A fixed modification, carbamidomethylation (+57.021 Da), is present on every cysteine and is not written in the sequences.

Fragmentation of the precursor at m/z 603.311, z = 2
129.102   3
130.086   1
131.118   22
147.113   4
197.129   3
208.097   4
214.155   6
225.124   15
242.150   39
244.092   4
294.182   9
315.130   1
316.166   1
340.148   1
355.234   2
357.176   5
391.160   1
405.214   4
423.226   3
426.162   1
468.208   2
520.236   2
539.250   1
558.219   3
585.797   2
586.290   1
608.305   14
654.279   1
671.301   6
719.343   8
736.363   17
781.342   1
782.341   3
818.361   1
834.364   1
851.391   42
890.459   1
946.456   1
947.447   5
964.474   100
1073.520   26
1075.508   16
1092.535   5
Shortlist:
1) LQLDQANEFK 0.99
Theoretical neutral mass: 1204.6088 Da | Matched intensity: 79% | Bonds covered: 8 of 9 | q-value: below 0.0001 | Neutral mass: 1204.607 Da | Residues the ladder does not order: A6-N7
Peak annotations: 129.102 = y1-H2O; 130.086 = y1-NH3; 147.113 = y1; 214.155 = a2; 225.124 = b2-NH3; 242.150 = b2; 244.092 = internal DQ; 294.182 = y2; 315.130 = internal DQA; 355.234 = b3; 357.176 = internal QLD; 391.160 = internal NEF; 405.214 = y3-H2O; 423.226 = y3; 520.236 = y4-NH3; 608.305 = y5; 719.343 = y6-NH3; 736.363 = y6; 834.364 = y7-NH3; 851.391 = y7; 946.456 = y8-H2O; 947.447 = y8-NH3; 964.474 = y8; 1075.508 = y9-NH3; 1092.535 = y9

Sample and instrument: The study covers Spodoptera frugiperda and Trichoplusia ni. Experimental condition: strain: High Five; material: cells; extract: tryptic peptides, high pH reversed-phase prefractionated; method: MaxQuant Andromeda peak list, HCD FTMS. Peptides were generated by digestion with trypsin. Fragment m/z values are singly charged equivalents where a charge could be assigned, and as recorded otherwise.